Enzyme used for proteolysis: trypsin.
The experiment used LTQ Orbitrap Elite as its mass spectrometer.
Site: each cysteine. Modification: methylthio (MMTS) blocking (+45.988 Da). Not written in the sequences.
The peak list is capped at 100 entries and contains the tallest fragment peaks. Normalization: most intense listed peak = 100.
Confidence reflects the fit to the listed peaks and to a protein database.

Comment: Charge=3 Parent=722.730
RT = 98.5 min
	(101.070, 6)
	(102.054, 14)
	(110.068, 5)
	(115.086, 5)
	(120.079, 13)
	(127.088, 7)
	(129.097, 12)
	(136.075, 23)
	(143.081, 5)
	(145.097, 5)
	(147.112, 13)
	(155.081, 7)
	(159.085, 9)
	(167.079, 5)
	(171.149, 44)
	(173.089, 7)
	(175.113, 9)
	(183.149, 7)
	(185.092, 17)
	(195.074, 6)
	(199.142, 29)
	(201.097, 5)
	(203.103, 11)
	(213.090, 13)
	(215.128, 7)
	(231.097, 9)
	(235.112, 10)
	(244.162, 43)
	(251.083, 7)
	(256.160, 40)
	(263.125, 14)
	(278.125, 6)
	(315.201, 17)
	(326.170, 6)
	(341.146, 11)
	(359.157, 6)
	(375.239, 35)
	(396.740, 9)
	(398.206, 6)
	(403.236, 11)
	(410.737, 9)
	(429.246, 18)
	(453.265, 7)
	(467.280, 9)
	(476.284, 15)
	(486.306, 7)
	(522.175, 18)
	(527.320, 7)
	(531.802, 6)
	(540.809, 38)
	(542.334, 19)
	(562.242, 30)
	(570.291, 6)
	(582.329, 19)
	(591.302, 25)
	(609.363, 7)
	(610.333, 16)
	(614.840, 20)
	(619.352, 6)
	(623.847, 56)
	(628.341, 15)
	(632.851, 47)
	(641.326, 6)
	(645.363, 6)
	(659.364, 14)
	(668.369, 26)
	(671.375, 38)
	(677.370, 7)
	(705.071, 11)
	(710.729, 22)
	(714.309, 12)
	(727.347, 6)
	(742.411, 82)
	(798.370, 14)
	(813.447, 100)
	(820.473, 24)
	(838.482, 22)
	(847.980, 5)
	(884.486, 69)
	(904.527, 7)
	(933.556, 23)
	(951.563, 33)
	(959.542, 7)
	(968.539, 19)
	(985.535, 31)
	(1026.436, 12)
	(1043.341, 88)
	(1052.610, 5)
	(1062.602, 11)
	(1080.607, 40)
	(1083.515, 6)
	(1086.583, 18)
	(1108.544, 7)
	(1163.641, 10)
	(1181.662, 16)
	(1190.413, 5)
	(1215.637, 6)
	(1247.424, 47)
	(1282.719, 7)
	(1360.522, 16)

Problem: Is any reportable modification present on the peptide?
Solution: No reportable modification.

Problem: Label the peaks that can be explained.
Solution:
y8: 813.447
y7: 742.411
y9: 884.486
b11-H2O^2+: 632.851
y2: 244.162
b9: 1080.607
b9^2+: 540.809
y6: 671.375
b8: 951.563
y10: 985.535
b12-H2O^2+: 668.369
b7-H2O: 820.473
b8-H2O: 933.556
b7: 838.482
b10-H2O^2+: 582.329
y18^2+: 968.539
y5: 542.334
y4: 429.246
y11: 1086.583
y3: 315.201
b5-H2O: 610.333
b10: 1181.662
b8^2+: 476.284
b5: 628.341
a1: 102.054
b2-H2O: 213.090
y1: 147.112
b9-H2O: 1062.602
a2: 203.103
b3-H2O: 341.146
b10-H2O: 1163.641
b2: 231.097
b8-H2O^2+: 467.280
b7-H2O^2+: 410.737
y17^2+: 904.527
y18-H2O^2+: 959.542
y4^2+: 215.128
b11: 1282.719
b12^2+: 677.370
y12: 1215.637
b3: 359.157
b9-H2O^2+: 531.802
immonium Q: 101.070
y16^2+: 847.980
AA-CO internal: 115.086
a9: 1052.610
AA internal: 143.081

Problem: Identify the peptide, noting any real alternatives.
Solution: ETQLRPILETTAAAEINAPK, probability 0.99

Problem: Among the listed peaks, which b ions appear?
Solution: b2, b3, b5, b7, b8, b9, b10, b11 and b12.

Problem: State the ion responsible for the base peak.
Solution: m/z 813.447 = y8; the last 8 residues (AAEINAPK), charge 1+.

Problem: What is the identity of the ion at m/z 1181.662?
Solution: That's b10 at m/z 1181.662, in other words the first 10 residues (ETQLRPILET), charge 1+.

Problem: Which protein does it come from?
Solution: Aspartyl aminopeptidase (HPBE_LOCUS21784, A0A3P8D9G3), residues 135 to 154.